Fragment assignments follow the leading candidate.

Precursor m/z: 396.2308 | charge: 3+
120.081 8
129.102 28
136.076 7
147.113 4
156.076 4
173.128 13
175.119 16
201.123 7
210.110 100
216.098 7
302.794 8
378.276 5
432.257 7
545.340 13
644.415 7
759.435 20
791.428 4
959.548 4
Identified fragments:
y(1): 175.119
y(3): 432.257
y(4): 545.340
y(5): 644.415
y(6): 759.435
y(8): 959.548
a(2): 129.102
internal GAS: 216.098
Candidates, best first:
1) VGASLDVIKER (secure)
Modifications: none
Mass error: -1.0 ppm
Backbone bonds with an ion: 6 of 10
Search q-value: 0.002
Observed mass: 1185.671 Da

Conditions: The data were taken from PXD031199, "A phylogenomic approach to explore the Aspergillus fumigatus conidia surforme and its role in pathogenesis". Sample conditions: material: conidial surface peptides (trypsin shaving); medium: potato dextrose agar. Digestion was done with trypsin. The spectra were recorded on Q Exactive HF.